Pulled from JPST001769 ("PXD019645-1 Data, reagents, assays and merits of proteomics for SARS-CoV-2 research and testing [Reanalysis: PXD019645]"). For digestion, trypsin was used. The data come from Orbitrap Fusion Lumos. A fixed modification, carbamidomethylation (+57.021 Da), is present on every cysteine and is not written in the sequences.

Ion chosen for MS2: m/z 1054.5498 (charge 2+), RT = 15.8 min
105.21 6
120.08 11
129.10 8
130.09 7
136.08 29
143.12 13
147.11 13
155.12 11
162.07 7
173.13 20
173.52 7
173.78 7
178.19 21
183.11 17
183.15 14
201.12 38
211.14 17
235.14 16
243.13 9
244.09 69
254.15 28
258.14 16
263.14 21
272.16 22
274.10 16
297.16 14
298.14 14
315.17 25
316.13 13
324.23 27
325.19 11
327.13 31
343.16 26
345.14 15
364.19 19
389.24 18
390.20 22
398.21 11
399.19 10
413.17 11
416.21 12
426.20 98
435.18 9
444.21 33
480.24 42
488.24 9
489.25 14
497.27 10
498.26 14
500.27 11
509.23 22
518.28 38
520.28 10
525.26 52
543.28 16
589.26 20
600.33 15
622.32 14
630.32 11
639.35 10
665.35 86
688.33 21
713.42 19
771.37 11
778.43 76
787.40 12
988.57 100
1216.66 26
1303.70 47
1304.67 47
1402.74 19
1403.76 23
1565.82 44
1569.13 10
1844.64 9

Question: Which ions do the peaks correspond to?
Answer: imm(F) = 120.08; y1-H2O = 129.10; y1-NH3 = 130.09; imm(Y) = 136.08; y1 = 147.11; int VT-CO = 173.13; int VT-H2O = 183.11; int PI-CO = 183.15; int VT = 201.12; int PI = 211.14; int VY-CO = 235.14; int EL = 243.13; b3 = 244.09; int AVT-H2O = 254.15; y2-H2O = 258.14; int VY = 263.14; int AVT = 272.16; a4 = 315.17; int SGGN = 316.13; int PIL = 324.23; int NPI = 325.19; b4 = 343.16; int TVY = 364.19; y3 = 389.24; int LFE = 390.20; a5 = 416.21; b5-H2O = 426.20; b5 = 444.21; y4-H2O = 500.27; y4 = 518.28; b6-H2O = 525.26; b6 = 543.28; y5 = 665.35; b7-H2O = 688.33; int PILFEL = 713.42; y6 = 778.43; b8-H2O = 787.40; y8 = 988.57; y11 = 1216.66; y12 = 1303.70; y13 = 1402.74; y13 13C = 1403.76; y14 = 1565.82

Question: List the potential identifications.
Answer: GDAVTVYVSGGNPILFELEK
P(correct): 0.99

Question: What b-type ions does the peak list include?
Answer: b3, b4, b5 and b6.